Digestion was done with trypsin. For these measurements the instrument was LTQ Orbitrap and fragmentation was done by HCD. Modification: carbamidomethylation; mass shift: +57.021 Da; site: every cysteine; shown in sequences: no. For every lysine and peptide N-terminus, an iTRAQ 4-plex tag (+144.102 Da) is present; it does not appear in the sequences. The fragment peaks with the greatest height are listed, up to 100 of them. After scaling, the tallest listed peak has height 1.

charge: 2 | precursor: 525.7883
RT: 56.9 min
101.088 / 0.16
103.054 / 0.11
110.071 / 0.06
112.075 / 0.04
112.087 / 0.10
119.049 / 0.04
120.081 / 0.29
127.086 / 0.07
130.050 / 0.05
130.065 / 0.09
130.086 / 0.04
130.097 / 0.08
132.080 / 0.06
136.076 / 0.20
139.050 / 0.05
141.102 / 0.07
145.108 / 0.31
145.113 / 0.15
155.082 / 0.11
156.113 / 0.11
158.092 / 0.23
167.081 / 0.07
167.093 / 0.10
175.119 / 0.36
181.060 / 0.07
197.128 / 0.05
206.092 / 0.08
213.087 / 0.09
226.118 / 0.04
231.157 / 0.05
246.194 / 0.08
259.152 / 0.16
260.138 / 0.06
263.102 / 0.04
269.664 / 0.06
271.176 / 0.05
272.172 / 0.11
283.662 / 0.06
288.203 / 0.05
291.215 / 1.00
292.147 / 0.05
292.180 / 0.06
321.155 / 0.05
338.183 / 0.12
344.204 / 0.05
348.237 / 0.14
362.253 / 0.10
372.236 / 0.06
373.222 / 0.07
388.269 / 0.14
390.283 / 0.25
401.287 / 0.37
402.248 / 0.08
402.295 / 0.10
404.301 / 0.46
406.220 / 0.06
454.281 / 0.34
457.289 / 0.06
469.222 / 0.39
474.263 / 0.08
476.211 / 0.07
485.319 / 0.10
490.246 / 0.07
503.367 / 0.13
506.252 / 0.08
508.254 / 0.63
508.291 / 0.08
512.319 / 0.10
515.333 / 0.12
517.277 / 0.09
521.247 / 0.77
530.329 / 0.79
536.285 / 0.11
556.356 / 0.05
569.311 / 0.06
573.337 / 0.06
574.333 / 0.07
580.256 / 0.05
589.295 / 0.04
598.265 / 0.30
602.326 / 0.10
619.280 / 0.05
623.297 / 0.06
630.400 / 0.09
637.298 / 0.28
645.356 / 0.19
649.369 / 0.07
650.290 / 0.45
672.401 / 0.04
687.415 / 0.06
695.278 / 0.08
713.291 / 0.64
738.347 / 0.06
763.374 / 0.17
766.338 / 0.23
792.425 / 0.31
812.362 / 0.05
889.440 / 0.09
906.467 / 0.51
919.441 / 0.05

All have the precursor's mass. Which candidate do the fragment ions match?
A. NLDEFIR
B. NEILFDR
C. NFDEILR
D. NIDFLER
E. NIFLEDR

Candidate C. Ion matches (b and y): 6 for A, 3 for B, 11 for C, 4 for D and 4 for E.

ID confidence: 0.99
Fragment assignments:
| m/z | ion |
|---|---|
| 112.087 | R-17 immonium |
| 120.081 | F immonium |
| 145.108 | whole tag |
| 158.092 | y1-17 |
| 175.119 | y1 |
| 231.157 | a1 |
| 259.152 | b1 |
| 271.176 | y2-17 |
| 288.203 | y2 |
| 401.287 | y3 |
| 406.220 | b2 |
| 512.319 | y4-18 |
| 517.277 | p-17^2+ |
| 521.247 | b3 |
| 530.329 | y4 |
| 645.356 | y5 |
| 650.290 | b4 |
| 763.374 | b5 |
| 792.425 | y6 |